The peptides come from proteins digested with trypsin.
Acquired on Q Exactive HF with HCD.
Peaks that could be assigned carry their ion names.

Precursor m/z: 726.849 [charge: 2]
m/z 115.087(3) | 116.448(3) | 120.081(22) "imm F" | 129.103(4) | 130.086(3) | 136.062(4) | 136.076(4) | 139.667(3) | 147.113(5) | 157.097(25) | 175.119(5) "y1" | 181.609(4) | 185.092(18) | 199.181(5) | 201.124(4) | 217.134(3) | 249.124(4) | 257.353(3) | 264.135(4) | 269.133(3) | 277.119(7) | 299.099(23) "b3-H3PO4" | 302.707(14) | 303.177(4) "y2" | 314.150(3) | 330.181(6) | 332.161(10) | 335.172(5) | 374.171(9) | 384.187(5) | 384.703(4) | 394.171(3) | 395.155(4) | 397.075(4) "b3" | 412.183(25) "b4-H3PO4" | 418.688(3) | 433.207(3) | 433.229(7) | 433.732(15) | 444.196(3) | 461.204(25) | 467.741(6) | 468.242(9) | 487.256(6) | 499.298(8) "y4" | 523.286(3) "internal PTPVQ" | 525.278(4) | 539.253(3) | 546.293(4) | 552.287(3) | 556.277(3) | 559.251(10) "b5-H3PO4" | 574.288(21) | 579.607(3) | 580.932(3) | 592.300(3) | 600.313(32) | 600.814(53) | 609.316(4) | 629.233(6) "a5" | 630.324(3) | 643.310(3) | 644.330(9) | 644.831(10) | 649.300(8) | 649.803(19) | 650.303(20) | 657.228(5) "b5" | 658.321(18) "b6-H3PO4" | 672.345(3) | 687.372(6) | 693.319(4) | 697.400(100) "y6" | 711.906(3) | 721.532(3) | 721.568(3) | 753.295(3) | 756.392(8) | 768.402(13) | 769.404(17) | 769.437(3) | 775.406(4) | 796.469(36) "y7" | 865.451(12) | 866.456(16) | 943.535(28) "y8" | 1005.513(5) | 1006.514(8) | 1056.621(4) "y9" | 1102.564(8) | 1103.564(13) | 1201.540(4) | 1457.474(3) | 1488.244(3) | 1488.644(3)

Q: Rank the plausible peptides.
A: DNS[Phospho]LFVPTPVQR (firm)